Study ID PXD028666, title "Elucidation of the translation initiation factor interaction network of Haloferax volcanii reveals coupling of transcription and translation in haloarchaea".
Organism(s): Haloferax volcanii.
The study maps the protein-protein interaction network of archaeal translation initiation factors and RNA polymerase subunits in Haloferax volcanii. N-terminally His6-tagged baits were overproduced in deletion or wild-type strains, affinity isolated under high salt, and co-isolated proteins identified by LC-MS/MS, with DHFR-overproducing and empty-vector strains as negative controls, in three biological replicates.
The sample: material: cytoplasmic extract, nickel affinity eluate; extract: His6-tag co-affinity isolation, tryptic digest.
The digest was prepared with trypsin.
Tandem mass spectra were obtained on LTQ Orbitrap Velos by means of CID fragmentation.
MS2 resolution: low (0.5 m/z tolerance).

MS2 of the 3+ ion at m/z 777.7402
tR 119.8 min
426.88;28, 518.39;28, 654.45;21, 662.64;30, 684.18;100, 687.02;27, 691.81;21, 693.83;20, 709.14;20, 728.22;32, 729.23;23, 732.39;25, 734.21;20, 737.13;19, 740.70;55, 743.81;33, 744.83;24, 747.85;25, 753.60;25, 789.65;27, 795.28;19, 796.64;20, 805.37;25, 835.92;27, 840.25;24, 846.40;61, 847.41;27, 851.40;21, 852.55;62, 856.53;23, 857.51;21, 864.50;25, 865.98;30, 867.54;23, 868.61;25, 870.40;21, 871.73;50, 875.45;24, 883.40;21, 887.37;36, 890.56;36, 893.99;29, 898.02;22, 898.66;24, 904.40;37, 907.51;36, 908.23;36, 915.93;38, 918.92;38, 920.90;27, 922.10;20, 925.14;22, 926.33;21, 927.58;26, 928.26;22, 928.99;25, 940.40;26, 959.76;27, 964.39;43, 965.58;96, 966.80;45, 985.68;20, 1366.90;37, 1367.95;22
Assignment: DRPDAVVVLPYM(ox)LGDGVLTER
Probability: 99%
Elemental formula: C102H167N27O33S | Error: +2.0 ppm | Matched intensity: 40% | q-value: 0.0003 | Protein: NAD(P)H-dependent oxidoreductase subunit E (JK351_03005, A0A8T5CJ66) | Location: 197-217 | Species: Haloferax volcanii | Precursor neutral mass: 2330.199 Da
Peak identities:
426.88;28 <b8^2+>, 518.39;28 <y4>, 654.45;21 <b6>, 662.64;30 <?>, 684.18;100 <y12^2+>, 687.02;27 <b12^2+>, 691.81;21 <?>, 693.83;20 <?>, 709.14;20 <?>, 728.22;32 <?>, 729.23;23 <?>, 732.39;25 <?>, 734.21;20 <?>, 737.13;19 <?>, 740.70;55 <y13^2+>, 743.81;33 <b13^2+>, 744.83;24 <?>, 747.85;25 <?>, 753.60;25 <b7>, 789.65;27 <y7>, 795.28;19 <?>, 796.64;20 <?>, 805.37;25 <?>, 835.92;27 <?>, 840.25;24 <?>, 846.40;61 <y8>, 847.41;27 <y8 isotope>, 851.40;21 <?>, 852.55;62 <b8>, 856.53;23 <?>, 857.51;21 <?>, 864.50;25 <?>, 865.98;30 <?>, 867.54;23 <?>, 868.61;25 <?>, 870.40;21 <?>, 871.73;50 <?>, 875.45;24 <?>, 883.40;21 <?>, 887.37;36 <?>, 890.56;36 <?>, 893.99;29 <?>, 898.02;22 <?>, 898.66;24 <b17-H2O^2+>, 904.40;37 <?>, 907.51;36 <b17^2+>, 908.23;36 <?>, 915.93;38 <?>, 918.92;38 <?>, 920.90;27 <?>, 922.10;20 <?>, 925.14;22 <?>, 926.33;21 <?>, 927.58;26 <?>, 928.26;22 <?>, 928.99;25 <?>, 940.40;26 <?>, 959.76;27 <y9>, 964.39;43 <b18^2+>, 965.58;96 <b9>, 966.80;45 <?>, 985.68;20 <?>, 1366.90;37 <y12>, 1367.95;22 <y12 isotope>